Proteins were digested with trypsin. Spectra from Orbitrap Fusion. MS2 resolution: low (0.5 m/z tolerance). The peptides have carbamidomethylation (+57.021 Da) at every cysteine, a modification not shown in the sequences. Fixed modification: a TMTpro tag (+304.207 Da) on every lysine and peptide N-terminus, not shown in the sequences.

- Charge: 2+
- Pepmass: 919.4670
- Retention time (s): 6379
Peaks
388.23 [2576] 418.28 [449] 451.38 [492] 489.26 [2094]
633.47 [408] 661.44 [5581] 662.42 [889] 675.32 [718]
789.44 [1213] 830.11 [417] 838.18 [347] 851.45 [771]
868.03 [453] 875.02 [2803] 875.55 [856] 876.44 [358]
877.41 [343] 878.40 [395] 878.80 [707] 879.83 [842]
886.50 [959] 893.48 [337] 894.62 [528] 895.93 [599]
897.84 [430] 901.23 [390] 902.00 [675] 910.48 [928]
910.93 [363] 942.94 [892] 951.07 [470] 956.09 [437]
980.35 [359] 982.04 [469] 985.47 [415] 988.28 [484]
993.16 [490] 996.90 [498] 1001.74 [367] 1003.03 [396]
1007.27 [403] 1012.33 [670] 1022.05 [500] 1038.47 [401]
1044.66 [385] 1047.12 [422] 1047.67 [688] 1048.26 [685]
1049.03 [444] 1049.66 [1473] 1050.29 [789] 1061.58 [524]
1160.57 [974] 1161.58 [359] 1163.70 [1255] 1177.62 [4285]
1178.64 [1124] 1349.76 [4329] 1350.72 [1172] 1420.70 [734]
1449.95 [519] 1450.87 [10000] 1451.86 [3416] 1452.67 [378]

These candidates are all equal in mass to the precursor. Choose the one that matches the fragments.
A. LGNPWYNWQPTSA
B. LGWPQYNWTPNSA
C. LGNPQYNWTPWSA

B, which is LGWPQYNWTPNSA. In terms of matched b and y ions, the counts are 2 for A, 13 for B and 2 for C.

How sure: 99%
Peak annotations: y4 388.23, y5 489.26, y6 675.32, y7 789.44, y10 1177.62, y12 1420.70, b1 418.28, b3 661.44, b5 886.50, b6 1049.66, b7 1163.70, b8 1349.76, b9 1450.87, y10-17 1160.57, a3 633.47, p-18^2 910.48, b3 13C 662.42, y10-17 13C 1161.58, y10 13C 1178.64, b8 13C 1350.72, b9 13C 1451.86